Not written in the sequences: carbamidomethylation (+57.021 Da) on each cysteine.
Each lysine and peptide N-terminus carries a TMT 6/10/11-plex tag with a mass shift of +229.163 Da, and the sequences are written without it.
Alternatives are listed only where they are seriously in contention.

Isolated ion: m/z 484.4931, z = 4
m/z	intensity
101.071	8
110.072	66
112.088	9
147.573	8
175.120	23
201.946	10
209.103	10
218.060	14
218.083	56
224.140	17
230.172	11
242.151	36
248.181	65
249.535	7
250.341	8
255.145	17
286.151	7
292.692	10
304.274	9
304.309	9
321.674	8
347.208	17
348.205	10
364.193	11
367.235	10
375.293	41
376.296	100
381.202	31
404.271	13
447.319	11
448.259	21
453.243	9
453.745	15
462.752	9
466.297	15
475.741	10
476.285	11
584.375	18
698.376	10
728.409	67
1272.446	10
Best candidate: HVM(ox)NVHASGDASHTAR
Estimated confidence: fairly high, 90%
PTMs: oxidation on M3
Matched intensity: 21%
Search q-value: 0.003
Interpreted peaks: 110.072 (Imm-H) | 112.088 (Imm-R-NH3) | 175.120 (y(1)) | 230.172 (intact tag) | 286.151 (y(5)^2) | 321.674 (y(6)^2) | 347.208 (y(3)) | 364.193 (b(4)^2) | 367.235 (b(1)) | 466.297 (b(2))

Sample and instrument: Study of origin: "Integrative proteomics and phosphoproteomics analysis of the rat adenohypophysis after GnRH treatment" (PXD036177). Sample origin: Rattus norvegicus. Conditions of this sample: material: adenohypophysis; multiplexed conditions: negative control and GnRH (gonadorelin) treated. The sample was digested using trypsin. Recorded with HCD fragmentation (instrument: Q Exactive HF).